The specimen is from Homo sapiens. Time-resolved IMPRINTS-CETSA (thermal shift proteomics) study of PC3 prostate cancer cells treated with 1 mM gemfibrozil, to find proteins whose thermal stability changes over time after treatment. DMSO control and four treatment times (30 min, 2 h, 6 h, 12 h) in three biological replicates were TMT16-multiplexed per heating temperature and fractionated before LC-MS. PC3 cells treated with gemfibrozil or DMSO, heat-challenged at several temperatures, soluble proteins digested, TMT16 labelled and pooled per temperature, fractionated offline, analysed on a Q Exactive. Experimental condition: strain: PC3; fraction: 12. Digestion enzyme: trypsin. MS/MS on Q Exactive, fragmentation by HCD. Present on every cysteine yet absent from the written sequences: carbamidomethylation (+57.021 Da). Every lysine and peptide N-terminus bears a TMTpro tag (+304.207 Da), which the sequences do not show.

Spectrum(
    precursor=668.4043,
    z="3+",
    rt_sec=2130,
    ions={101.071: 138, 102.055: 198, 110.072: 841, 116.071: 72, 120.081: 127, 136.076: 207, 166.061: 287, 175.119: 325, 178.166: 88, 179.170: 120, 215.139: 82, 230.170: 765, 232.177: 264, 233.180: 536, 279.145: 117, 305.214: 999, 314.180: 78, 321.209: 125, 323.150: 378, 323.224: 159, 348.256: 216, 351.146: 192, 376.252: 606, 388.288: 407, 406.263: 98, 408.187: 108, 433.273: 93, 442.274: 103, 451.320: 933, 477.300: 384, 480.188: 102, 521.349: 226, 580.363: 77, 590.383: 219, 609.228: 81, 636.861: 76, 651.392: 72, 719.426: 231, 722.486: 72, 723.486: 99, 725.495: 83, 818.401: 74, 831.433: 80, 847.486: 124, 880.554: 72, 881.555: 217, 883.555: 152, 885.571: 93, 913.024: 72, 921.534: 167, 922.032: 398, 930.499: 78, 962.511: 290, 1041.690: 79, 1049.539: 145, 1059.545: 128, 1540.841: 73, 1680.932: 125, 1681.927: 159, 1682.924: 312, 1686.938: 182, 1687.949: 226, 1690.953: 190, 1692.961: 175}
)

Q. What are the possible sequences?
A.
1. ATLEQDSAKK (99%)

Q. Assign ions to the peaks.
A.
451.32: y1
1041.69: y4
521.35: y4^2+
376.25: b1
477.30: b2
590.38: b3
719.43: b4
847.49: b5
962.51: b6
1049.54: b7
348.26: a1
101.07: immonium Q
102.06: immonium E
305.21: tag ion

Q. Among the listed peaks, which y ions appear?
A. y1 and y4.

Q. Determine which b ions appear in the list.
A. b1, b2, b3, b4, b5, b6 and b7.

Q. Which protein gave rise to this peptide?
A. Early endosome antigen 1 (EEA1, Q15075), residues 1085 to 1094.

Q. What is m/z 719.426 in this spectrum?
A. At m/z 719.426 the ion is b4, which denotes the first 4 residues (ATLE), charge 1+.